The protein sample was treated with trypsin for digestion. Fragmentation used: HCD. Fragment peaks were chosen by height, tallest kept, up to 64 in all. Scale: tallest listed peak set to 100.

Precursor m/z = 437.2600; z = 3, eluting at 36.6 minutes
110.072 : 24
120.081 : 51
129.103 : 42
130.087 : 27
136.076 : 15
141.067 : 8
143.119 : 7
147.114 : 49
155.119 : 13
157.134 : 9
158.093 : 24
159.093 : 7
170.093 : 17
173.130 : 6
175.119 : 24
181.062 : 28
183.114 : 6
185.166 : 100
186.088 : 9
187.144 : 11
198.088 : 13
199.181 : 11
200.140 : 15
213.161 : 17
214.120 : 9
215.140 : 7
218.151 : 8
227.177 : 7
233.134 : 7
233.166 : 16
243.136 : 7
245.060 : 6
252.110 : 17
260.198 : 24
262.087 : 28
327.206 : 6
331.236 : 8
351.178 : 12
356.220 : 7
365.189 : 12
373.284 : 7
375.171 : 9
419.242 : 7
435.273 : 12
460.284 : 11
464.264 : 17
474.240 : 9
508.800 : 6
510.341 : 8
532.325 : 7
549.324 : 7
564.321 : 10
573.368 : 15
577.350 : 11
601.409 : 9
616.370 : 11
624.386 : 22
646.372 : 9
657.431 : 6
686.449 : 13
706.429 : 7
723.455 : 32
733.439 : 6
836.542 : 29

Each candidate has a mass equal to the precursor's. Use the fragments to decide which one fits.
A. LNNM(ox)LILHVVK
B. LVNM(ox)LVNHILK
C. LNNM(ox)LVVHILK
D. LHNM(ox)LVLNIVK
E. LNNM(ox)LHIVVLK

The answer is B.

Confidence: 99%
What each peak is: H immonium = 110.072 | y1-H2O+ = 129.103 | y1-NH3+ = 130.087 | y1+ = 147.114 | a2+ = 185.166 | y3++ = 187.144 | b2+ = 213.161 | y2+ = 260.198 | b3+ = 327.206 | internal-VNH = 351.178 | y3+ = 373.284 | internal-NM(ox)L = 375.171 | internal-LVNH = 464.264 | b4+ = 474.240 | y4+ = 510.341 | y5+ = 624.386 | y6-NH3+ = 706.429 | y6+ = 723.455 | y7+ = 836.542